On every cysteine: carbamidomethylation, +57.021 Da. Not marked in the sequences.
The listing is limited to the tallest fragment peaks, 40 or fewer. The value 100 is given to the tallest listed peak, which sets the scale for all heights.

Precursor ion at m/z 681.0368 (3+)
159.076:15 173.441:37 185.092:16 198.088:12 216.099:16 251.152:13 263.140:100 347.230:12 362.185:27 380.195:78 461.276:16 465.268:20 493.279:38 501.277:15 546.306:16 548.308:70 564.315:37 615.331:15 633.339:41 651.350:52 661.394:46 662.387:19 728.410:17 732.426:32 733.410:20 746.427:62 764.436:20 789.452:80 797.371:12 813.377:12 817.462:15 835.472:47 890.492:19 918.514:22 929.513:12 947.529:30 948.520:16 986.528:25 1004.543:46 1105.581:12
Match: ELHIASIATTGGTGAISNTVK (confidence 0.99)
Chemical formula: C87H149N25O31 | Calculated mass: 2040.0851 Da | Intensity explained: 75%
Annotated peaks: 159.076 (internal AS) | 198.088 (internal NT-H2O) | 216.099 (internal NT) | 251.152 (internal LH) | 347.230 (y3) | 362.185 (b3-H2O) | 380.195 (b3) | 461.276 (y4) | 493.279 (b4) | 546.306 (b5-H2O) | 548.308 (y5) | 564.315 (b5) | 633.339 (b6-H2O) | 651.350 (b6) | 661.394 (y6) | 732.426 (y7) | 746.427 (b7-H2O) | 764.436 (b7) | 789.452 (y8) | 817.462 (b8-H2O) | 835.472 (b8) | 890.492 (y9) | 918.514 (b9-H2O) | 929.513 (y10-H2O) | 947.529 (y10) | 986.528 (y11-H2O) | 1004.543 (y11) | 1105.581 (y12)

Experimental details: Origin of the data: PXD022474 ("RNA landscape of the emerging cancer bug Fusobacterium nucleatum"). The sample was prepared from Fusobacterium nucleatum subsp. nucleatum ATCC 23726. The sample was digested using trypsin. Instrument: Orbitrap Fusion (fragmentation by HCD).